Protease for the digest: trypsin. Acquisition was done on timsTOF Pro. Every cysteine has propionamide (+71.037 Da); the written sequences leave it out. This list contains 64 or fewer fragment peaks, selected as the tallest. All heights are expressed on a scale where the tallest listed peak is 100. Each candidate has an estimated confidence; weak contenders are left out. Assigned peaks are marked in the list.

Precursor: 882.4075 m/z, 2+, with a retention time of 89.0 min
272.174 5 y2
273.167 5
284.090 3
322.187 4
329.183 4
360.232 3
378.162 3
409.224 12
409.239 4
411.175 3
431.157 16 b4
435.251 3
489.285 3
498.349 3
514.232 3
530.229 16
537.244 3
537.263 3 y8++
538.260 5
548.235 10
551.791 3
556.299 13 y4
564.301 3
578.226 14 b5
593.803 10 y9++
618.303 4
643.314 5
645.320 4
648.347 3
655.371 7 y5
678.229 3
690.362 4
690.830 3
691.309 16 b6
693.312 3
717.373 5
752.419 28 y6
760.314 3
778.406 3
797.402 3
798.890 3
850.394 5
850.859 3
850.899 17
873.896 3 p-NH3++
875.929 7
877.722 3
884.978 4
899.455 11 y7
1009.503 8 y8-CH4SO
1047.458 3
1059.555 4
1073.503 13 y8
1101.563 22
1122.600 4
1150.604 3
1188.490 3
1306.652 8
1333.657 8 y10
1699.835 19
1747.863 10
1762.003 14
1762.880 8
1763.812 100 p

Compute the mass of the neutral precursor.
The m/z less the proton mass (1.00728), all multiplied by 2, is 1762.800 Da.

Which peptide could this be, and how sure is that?
(pyro)-QGFDFLCM(ox)PVFHPR
Certainty: confident, 99%
Also possible: none found

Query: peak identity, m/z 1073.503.
m/z 1073.503, ion y8, the last 8 residues (CMPVFHPR), charge 1+.